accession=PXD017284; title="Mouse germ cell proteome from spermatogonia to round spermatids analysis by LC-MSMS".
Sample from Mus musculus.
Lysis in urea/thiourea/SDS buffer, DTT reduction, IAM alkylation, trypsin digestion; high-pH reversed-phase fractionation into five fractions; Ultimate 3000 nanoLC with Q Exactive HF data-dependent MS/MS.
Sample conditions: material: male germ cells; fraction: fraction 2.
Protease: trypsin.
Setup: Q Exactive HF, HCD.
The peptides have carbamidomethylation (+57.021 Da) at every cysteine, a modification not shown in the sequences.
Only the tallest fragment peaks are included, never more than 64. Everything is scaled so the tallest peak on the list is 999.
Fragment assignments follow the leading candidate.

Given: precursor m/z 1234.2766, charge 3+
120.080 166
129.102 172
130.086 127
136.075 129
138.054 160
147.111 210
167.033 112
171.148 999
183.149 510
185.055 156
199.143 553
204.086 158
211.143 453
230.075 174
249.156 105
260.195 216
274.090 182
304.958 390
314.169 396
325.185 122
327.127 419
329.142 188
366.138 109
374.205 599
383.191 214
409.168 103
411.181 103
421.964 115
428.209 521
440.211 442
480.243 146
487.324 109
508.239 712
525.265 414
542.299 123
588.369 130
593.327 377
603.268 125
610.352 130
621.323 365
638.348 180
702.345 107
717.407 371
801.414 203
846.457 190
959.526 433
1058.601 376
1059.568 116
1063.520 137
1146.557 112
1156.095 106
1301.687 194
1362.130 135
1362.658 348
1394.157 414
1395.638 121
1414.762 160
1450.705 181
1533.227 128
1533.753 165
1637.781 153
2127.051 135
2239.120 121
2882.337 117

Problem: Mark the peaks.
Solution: 147.111 = y1, 260.195 = y2, 487.324 = y4, 588.369 = y5, 717.407 = y6, 846.457 = y7, 959.526 = y8, 1058.601 = y9, 1301.687 = y11, 1414.762 = y12, 1063.520 = y19²⁺, 2239.120 = y20, 1394.157 = y26²⁺, 1450.705 = y27²⁺, 199.143 = b2, 314.169 = b3, 428.209 = b4, 525.265 = b5, 638.348 = b6, 801.414 = b7, 129.102 = y1-H2O, 130.086 = y1-NH3, 2882.337 = y27-H2O, 411.181 = b4-NH3, 508.239 = b5-NH3, 621.323 = b6-NH3, 1362.658 = b26-H2O²⁺, 171.148 = a2, 610.352 = a6, 183.149 = internal PI-CO, 211.143 = internal PI, 230.075 = internal DN, 325.185 = internal NPI, 327.127 = internal DNP, 329.142 = internal VDN, 374.205 = internal PIY, 440.211 = internal DNPI, 136.075 = imm(Y)

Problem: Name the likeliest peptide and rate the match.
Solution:
1. VVDNPIYLSDM(+15.99)GAALTGAESHELQDVLEETNILK - near certain

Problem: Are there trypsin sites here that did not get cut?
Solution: None present.

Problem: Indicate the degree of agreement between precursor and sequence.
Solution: With a calculated m/z of 1234.2803, the error comes to -3.0 ppm.